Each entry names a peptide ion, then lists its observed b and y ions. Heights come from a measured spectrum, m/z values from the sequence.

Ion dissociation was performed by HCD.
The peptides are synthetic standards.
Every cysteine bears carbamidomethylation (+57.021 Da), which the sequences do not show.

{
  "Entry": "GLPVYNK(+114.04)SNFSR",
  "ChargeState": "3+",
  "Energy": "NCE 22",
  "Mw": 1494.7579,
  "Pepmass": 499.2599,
  "data": [[171.113,8.79,"b2"],[262.151,2.20,"y2"],[409.219,5.49,"y3"],[426.720,2.20,"y6++"],[483.741,1.10,"y7++"],[523.262,6.59,"y4"],[565.273,10.98,"y8++"],[610.294,5.49,"y5"],[614.807,5.49,"y9++"],[644.340,1.10,"b6"],[663.333,100.00,"y10++"],[966.475,1.10,"y7"],[1129.538,2.20,"y8"]]
}

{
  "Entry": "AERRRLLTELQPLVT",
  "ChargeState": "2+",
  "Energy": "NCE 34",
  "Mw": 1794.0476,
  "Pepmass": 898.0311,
  "data": [[219.134,17.65,"y2"],[357.188,23.54,"b3"],[429.271,41.19,"y4"],[513.289,17.65,"b4"],[563.328,52.93,"b9++"],[619.870,23.54,"b10++"],[669.390,11.77,"b5"],[683.899,64.70,"b11++"],[719.941,11.77,"y12++"],[732.426,29.42,"b12++"],[788.968,94.14,"b13++"],[797.991,100.00,"y13++"],[838.502,82.37,"b14++"],[1238.733,5.88,"b10"],[1282.773,23.54,"y11"],[1438.874,11.77,"y12"]]
}

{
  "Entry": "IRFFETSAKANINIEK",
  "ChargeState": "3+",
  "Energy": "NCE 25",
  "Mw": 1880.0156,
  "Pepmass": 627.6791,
  "data": [[147.113,100.00,"y1"],[276.155,37.50,"y2"],[465.274,37.50,"y8++"],[500.793,25.00,"y9++"],[503.282,12.50,"y4"],[576.314,37.50,"b10++"],[594.833,75.00,"y11++"],[633.336,25.00,"b11++"],[689.878,37.50,"b12++"],[693.372,50.00,"b5"],[730.409,50.00,"y6"],[746.899,50.00,"b13++"],[794.420,25.00,"b6"],[801.446,87.50,"y7"],[803.441,50.00,"b14++"],[867.962,37.50,"b15++"],[881.452,25.00,"b7"],[929.541,25.00,"y8"],[952.489,75.00,"b8"]]
}

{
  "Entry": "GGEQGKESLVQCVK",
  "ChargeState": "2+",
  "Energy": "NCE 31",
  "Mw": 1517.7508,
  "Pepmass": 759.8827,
  "data": [[115.050,16.00,"b2"],[147.113,37.99,"y1"],[244.093,36.01,"b3"],[246.181,26.00,"y2"],[372.151,15.00,"b4"],[406.212,66.02,"y3"],[429.173,15.00,"b5"],[443.717,4.00,"b9++"],[493.251,5.00,"b10++"],[534.270,54.98,"y4"],[545.800,11.00,"y9++"],[557.268,28.00,"b6"],[574.311,15.00,"y10++"],[633.339,42.99,"y5"],[637.296,15.00,"b12++"],[638.340,37.99,"y11++"],[686.310,34.01,"b7"],[686.830,5.00,"b13++"],[702.861,12.00,"y12++"],[731.372,15.00,"y13++"],[746.423,28.00,"y6"],[773.342,17.00,"b8"],[833.455,72.02,"y7"],[886.427,36.01,"b9"],[962.498,100.00,"y8"],[985.495,46.00,"b10"],[1090.593,35.01,"y9"],[1113.553,24.00,"b11"],[1147.614,85.01,"y10"],[1273.584,12.00,"b12"],[1275.673,6.00,"y11"],[1372.653,8.00,"b13"]]
}

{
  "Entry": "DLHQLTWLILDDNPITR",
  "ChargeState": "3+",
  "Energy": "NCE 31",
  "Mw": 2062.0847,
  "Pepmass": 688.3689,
  "data": [[175.119,7.00,"y1"],[229.118,5.00,"b2"],[243.655,4.00,"y4++"],[276.167,8.00,"y2"],[366.177,6.00,"b3"],[389.251,1.00,"y3"],[447.727,9.00,"b7++"],[472.246,5.00,"y8++"],[486.303,32.01,"y4"],[494.236,12.00,"b4"],[504.269,12.00,"b8++"],[528.788,2.00,"y9++"],[560.811,1.00,"b9++"],[600.346,37.99,"y5"],[607.320,17.00,"b5"],[708.367,23.00,"b6"],[715.373,37.99,"y6"],[830.400,96.00,"y7"],[894.447,37.01,"b7"],[943.484,100.00,"y8"],[1007.531,54.98,"b8"],[1056.568,34.01,"y9"],[1120.615,14.00,"b9"],[1169.652,1.00,"y10"]]
}

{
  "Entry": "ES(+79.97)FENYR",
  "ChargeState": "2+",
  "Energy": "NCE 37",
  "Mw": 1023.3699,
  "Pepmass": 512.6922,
  "data": [[175.119,41.99,"y1"],[297.048,1.00,"b2"],[338.182,48.00,"y2"],[452.225,91.99,"y3"],[581.268,100.00,"y4"],[728.336,16.00,"y5"]]
}

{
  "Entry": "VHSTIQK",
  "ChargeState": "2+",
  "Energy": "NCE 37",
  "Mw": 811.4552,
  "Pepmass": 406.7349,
  "data": [[147.113,52.98,"y1"],[237.135,100.00,"b2"],[275.171,20.00,"y2"],[324.167,13.00,"b3"],[357.201,21.00,"y6++"],[388.255,10.00,"y3"],[425.214,28.00,"b4"],[489.303,6.00,"y4"],[538.298,11.00,"b5"],[576.335,24.00,"y5"],[713.394,3.00,"y6"]]
}

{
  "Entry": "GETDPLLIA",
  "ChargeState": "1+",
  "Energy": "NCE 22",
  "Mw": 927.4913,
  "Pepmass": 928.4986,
  "data": [[403.146,1.00,"b4"],[500.199,1.00,"b5"],[526.360,17.00,"y5"],[613.283,14.00,"b6"],[641.387,2.00,"y6"],[726.367,79.98,"b7"],[742.435,1.00,"y7"],[839.451,100.00,"b8"]]
}

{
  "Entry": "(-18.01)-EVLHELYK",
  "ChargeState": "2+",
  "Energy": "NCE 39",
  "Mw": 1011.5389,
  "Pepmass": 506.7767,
  "data": [[147.113,56.01,"y1"],[211.108,3.00,"b2"],[310.176,34.01,"y2"],[324.192,1.00,"b3"],[345.184,35.01,"y5++"],[352.192,4.00,"b6++"],[401.727,6.00,"y6++"],[423.260,13.00,"y3"],[461.251,60.99,"b4"],[552.303,18.01,"y4"],[590.293,100.00,"b5"],[689.362,15.00,"y5"],[703.377,24.00,"b6"],[802.446,3.00,"y6"],[866.441,2.00,"b7"]]
}

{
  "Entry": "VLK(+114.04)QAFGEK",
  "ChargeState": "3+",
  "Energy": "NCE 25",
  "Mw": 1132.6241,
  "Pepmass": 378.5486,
  "data": [[147.113,56.98,"y1"],[213.160,40.99,"b2"],[240.626,12.00,"y4++"],[276.155,12.00,"y2"],[333.177,81.98,"y3"],[455.298,13.00,"b3"],[461.243,52.98,"y7++"],[480.245,100.00,"y4"],[517.785,41.99,"y8++"],[551.282,85.01,"y5"],[679.341,46.00,"y6"]]
}

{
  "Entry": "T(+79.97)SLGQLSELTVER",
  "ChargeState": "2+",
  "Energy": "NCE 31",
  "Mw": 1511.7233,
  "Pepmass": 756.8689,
  "data": [[175.119,7.00,"y1"],[304.162,5.00,"y2"],[382.137,3.00,"b3"],[403.230,4.00,"y3"],[504.278,11.00,"y4"],[617.362,12.00,"y5"],[746.404,14.00,"y6"],[833.436,52.98,"y7"],[946.520,38.99,"y8"],[1074.579,17.00,"y9"],[1131.600,100.00,"y10"],[1244.684,3.00,"y11"],[1331.717,9.00,"y12"]]
}

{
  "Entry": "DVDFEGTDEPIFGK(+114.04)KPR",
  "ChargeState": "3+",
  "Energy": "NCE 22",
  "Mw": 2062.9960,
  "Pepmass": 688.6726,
  "data": [[175.119,3.00,"y1"],[215.103,18.99,"b2"],[272.172,2.00,"y2"],[330.130,24.00,"b3"],[477.198,7.00,"b4"],[528.819,5.00,"y8++"],[593.341,4.00,"y9++"],[606.241,8.00,"b5"],[650.854,8.00,"y10++"],[699.426,2.00,"y5"],[701.378,10.00,"y11++"],[729.889,81.98,"y12++"],[794.410,60.01,"y13++"],[846.494,2.00,"y6"],[867.944,38.99,"y14++"],[925.458,100.00,"y15++"],[1056.631,4.00,"y8"]]
}

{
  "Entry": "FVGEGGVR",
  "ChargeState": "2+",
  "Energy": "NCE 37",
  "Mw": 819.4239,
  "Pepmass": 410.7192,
  "data": [[175.119,20.00,"y1"],[247.144,6.00,"b2"],[274.187,1.00,"y2"],[304.166,2.00,"b3"],[331.209,2.00,"y3"],[388.230,34.01,"y4"],[517.273,5.00,"y5"],[574.294,100.00,"y6"],[673.363,17.00,"y7"]]
}

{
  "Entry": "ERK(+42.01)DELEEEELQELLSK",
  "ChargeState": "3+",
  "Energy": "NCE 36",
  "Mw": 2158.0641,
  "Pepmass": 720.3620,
  "data": [[147.113,20.00,"y1"],[234.145,68.99,"y2"],[286.145,8.00,"b4++"],[347.229,37.01,"y3"],[350.667,1.00,"b5++"],[407.209,4.00,"b6++"],[415.753,1.00,"y7++"],[456.257,4.00,"b3"],[460.313,29.00,"y4"],[471.730,6.00,"b7++"],[536.251,11.00,"b8++"],[571.283,45.00,"b4"],[589.356,34.01,"y5"],[600.773,4.00,"b9++"],[665.294,8.00,"b10++"],[700.326,100.00,"b5"],[717.414,38.99,"y6"],[813.410,64.01,"b6"],[830.498,30.00,"y7"],[850.386,1.00,"b13++"],[942.453,74.02,"b7"],[959.541,21.00,"y8"],[1071.495,38.99,"b8"],[1088.583,13.00,"y9"],[1200.538,21.00,"b9"],[1217.626,8.00,"y10"],[1329.580,29.00,"b10"],[1442.665,5.00,"b11"]]
}